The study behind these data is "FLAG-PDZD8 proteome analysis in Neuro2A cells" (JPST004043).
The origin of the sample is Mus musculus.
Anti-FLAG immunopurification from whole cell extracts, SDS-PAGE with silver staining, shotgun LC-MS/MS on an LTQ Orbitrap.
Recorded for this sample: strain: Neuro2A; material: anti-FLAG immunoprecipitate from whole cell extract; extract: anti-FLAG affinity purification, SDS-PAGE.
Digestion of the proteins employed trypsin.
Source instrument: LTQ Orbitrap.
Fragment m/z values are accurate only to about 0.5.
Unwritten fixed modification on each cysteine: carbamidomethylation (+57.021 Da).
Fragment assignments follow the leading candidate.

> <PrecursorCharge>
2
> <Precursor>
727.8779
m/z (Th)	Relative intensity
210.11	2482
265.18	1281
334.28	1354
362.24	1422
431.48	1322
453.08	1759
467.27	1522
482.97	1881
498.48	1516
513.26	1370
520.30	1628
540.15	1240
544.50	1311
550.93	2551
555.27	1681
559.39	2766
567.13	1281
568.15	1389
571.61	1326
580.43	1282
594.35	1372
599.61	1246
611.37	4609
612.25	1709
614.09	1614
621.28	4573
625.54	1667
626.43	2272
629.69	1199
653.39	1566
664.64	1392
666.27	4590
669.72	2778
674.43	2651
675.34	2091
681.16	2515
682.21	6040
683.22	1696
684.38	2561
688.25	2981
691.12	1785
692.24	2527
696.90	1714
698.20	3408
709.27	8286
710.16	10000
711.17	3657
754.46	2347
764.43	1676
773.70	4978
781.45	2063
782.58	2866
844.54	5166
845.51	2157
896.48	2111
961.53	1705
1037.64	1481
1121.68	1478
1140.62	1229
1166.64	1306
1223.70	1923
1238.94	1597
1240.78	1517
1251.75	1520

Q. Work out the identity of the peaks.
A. 431.48 (y4), 559.39 (y5 +Q), 674.43 (y6 +D), 773.70 (y7 +V), 844.54 (y8 +A), 1240.78 (y12), 621.28 (y12++), 611.37 (b6), 781.45 (b8 +AV), 896.48 (b9 +D), 1251.75 (b12 +QNL), 1121.68 (b11-NH3), 1223.70 (y12-NH3 or a12), 612.25 (b6 iso1), 845.51 (y8 iso1)

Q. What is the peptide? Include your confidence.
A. VDPDALAVDQNLGK
Certainty: firm, 99%
Lower-ranked matches: none

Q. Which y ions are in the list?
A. y4, y5, y6, y7, y8 and y12.

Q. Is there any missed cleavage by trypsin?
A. None.